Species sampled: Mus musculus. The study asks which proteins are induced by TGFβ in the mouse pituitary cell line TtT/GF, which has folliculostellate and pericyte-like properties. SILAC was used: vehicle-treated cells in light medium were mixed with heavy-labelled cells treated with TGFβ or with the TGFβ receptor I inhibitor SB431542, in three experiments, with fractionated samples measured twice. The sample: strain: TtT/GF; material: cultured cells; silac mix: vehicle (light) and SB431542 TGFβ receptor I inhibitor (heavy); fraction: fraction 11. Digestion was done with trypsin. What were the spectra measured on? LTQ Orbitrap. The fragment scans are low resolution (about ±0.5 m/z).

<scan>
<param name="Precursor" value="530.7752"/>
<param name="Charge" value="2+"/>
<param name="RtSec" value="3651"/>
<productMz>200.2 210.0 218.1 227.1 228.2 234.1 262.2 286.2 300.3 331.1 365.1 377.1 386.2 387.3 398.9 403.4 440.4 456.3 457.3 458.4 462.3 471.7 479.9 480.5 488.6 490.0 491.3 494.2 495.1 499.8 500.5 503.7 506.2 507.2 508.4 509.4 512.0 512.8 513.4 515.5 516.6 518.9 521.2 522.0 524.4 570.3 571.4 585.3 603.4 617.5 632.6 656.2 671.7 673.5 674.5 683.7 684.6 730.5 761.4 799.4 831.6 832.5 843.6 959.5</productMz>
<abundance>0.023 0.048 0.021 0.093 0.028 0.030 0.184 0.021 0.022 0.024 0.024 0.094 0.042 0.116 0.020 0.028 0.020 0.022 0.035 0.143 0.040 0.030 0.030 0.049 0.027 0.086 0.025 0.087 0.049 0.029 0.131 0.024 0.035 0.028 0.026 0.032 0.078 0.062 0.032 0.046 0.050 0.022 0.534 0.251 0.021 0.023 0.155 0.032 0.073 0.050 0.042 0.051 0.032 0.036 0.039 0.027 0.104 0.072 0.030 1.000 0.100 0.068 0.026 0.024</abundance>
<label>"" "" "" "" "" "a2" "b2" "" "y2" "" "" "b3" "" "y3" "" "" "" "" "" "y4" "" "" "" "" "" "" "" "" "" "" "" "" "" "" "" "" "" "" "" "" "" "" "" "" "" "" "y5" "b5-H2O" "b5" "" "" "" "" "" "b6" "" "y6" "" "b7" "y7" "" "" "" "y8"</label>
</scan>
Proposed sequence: TC[+57.0215]DLLASFK[+6.0201]
Certainty: secure, 99%
Modified residues: carbamidomethylation on C2 and a heavy SILAC label on K9; Formula: C40[13C]6H75N11O15S; Calculated monoisotopic mass: 1059.5366 Da; Intensity explained: 42%; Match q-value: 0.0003; Measured neutral mass: 1059.536 Da